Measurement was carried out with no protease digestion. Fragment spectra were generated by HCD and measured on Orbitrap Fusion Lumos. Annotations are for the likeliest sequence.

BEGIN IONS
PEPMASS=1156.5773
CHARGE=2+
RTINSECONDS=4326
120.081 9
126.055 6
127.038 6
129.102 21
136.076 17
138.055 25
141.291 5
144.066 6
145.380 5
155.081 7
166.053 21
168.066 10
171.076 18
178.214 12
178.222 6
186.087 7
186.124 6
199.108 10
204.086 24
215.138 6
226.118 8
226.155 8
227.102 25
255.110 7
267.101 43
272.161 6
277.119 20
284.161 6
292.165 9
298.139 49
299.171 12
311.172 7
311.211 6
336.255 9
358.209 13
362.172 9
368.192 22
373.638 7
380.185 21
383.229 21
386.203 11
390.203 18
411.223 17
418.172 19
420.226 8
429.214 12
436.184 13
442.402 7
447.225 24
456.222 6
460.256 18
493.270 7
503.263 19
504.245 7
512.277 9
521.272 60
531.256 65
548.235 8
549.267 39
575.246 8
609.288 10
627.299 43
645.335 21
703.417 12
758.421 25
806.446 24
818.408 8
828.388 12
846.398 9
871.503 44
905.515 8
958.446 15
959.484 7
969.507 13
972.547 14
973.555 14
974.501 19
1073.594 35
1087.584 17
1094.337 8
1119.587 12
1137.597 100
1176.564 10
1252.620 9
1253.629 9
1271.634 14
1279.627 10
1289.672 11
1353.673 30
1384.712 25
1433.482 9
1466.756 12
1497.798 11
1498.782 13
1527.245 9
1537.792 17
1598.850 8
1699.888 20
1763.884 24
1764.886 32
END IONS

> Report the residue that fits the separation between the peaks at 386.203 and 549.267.
Difference 163.064, in line with tyrosine (Y) (residue mass 163.063).

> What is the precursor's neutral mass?
A neutral mass of 2311.140 Da follows from (m/z − 1.00728) × 2.

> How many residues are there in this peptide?
22 residues.

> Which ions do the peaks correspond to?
{"166.053": "y1 +M[Oxidation]", "267.101": "y2 +T", "380.185": "y3 +L", "493.270": "y4 +I", "806.446": "y7 +KGQ", "969.507": "y8 +Y", "1137.597": "y10 +PA", "1252.620": "y11 +D", "1353.673": "y12 +T", "1466.756": "y13 +I", "1537.792": "y14 +A", "1763.884": "y16 +PE", "272.161": "b3 +TGL", "386.203": "b5 +GG", "549.267": "b6 +Y", "846.398": "b9 +PEA", "959.484": "b10 +I", "362.172": "y3-H2O", "905.515": "y8-CH4SO", "1073.594": "y10-CH4SO", "1119.587": "y10-H2O", "1289.672": "y12-CH4SO", "1699.888": "y16-CH4SO", "311.172": "b4-H2O", "368.192": "b5-H2O", "531.256": "b6-H2O", "828.388": "b9-H2O", "358.209": "a5", "521.272": "a6", "818.408": "a9", "298.139": "int. PEA", "299.171": "int. GQI", "411.223": "int. PEAI", "420.226": "int. AYKG", "460.256": "int. PAYK", "627.299": "int. PEAITD", "645.335": "int. PAYKGQ", "136.076": "immonium Y", "1253.629": "y11 iso1", "1764.886": "y16 iso1"}

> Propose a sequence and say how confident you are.
TGLGGYPEAITDPAYKGQILTM[Oxidation]
Chance of being right: 0.99
Also possible: nothing close

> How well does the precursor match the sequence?
Theoretical m/z 1156.5776; mass error -0.2 ppm.

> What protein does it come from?
Carbamoyl-phosphate synthase [ammonia], mitochondrial (CPS1, P31327), residues 75 to 96.

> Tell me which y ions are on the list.
y1, y2, y3, y4, y7, y8, y10, y11, y12, y13, y14 and y16.